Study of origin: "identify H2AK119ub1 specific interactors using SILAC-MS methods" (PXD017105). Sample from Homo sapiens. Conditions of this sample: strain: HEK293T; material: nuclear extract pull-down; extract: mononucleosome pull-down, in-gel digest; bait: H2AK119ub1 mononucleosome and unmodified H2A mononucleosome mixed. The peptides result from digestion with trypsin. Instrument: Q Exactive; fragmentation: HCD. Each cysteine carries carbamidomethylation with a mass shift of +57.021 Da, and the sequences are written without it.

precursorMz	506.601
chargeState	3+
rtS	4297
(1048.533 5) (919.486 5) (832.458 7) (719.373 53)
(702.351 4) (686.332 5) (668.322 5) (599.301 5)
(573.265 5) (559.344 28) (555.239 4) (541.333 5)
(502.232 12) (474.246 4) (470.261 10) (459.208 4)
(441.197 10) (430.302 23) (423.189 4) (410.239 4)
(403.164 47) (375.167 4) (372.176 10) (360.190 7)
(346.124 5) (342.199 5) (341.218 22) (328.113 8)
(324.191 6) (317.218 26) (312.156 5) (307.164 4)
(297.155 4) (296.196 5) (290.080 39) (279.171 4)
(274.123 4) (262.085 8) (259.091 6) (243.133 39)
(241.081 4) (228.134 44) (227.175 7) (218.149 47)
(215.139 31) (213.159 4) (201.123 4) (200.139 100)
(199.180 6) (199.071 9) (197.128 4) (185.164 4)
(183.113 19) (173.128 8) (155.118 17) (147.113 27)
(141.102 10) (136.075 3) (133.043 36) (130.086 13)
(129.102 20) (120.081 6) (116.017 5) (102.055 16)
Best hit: NILEESLCELVAK - confident
Chemical formula: C65H112N16O23S; Monoisotopic mass: 1516.7807 Da; Bonds covered: 11 of 12; Species: Homo sapiens; Observed mass: 1516.781 Da; Order not shown by the fragments: N1-I2
Assignments:
* 102.055 = imm E
* 129.102 = y1-18
* 130.086 = y1-17
* 133.043 = imm C(cam)
* 147.113 = y1
* 185.164 = int LV-28
* 199.180 = int IL-28
* 200.139 = a2
* 201.123 = y2-17
* 213.159 = int LV
* 215.139 = int LE-28
* 218.149 = y2
* 227.175 = int IL
* 228.134 = b2
* 241.081 = int EE-18
* 243.133 = int LE
* 259.091 = int EE
* 262.085 = int CE-28
* 274.123 = int LC
* 290.080 = int CE
* 317.218 = y3
* 324.191 = b3-17
* 328.113 = int EES-18
* 341.218 = b3
* 342.199 = int ELV
* 346.124 = int EES
* 360.190 = y6(2+)
* 372.176 = int LEE
* 403.164 = int LCE
* 430.302 = y4
* 459.208 = int LEES
* 470.261 = b4
* 502.232 = int CELV
* 541.333 = y5-18
* 559.344 = y5
* 599.301 = b5
* 668.322 = b6-18
* 686.332 = b6
* 702.351 = y6-17
* 719.373 = y6
* 832.458 = y7
* 919.486 = y8
* 1048.533 = y9